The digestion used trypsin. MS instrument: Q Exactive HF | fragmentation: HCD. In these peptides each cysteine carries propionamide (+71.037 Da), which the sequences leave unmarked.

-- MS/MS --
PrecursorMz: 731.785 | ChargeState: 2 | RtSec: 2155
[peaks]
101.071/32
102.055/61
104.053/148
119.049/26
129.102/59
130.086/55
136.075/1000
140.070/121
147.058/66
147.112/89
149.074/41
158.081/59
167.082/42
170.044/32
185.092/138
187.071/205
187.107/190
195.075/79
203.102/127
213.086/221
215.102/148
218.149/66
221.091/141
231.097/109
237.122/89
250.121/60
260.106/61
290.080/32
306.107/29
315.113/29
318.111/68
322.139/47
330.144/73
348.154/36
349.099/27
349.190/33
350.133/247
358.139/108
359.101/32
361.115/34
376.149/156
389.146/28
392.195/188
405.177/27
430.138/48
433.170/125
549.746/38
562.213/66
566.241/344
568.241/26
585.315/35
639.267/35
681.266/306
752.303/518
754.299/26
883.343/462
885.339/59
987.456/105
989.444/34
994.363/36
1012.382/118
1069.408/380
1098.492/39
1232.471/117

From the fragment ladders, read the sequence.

The precursor ion (m/z 731.785, charge 2+) has a neutral mass of 1461.555 Da.

y-ion ladder, read starting at the C-terminus, from H2O plus a proton (19.018):
y1 147.112: +128.094 = K
y2 218.149: +71.037 = A
y3 392.195: +174.046 = C(+71.04)
y4 566.241: +174.046 = C(+71.04)
y5 681.266: +115.025 = D
y6 752.303: +71.037 = A
y7 883.343: +131.040 = M
y8 1012.382: +129.039 = E
y9 1069.408: +57.026 = G
y10 1232.471: +163.063 = Y
Last y -> MH+ (whole peptide): 230.09 = possibly E + T, or M + V

Result: [gap 230.09]YGEMADCCAK, incomplete where a mass is shown.

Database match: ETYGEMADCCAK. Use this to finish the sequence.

The gap of 230.09 is ET, calculated 230.090.
The peptide's calculated mass is 1461.557 Da.

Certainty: 0.99
Explained peaks: 102.055 = a1+, 104.053 = imm(M), 129.102 = y1-H2O+, 130.086 = y1-NH3+, 136.075 = imm(Y), 147.112 = y1+, 187.071 = int(GE), 203.102 = a2+, 213.086 = b2-H2O+, 218.149 = y2+, 221.091 = int(YG), 231.097 = b2+, 290.080 = int(DC), 318.111 = int(GEM), 322.139 = int(TYG), 349.099 = int(CC), 350.133 = int(YGE), 361.115 = int(ADC), 376.149 = b3-H2O+, 389.146 = int(GEMA), 392.195 = y3+, 433.170 = b4-H2O+, 562.213 = b5-H2O+, 566.241 = y4+, 681.266 = y5+, 752.303 = y6+, 883.343 = y7+, 1012.382 = y8+, 1069.408 = y9+, 1232.471 = y10+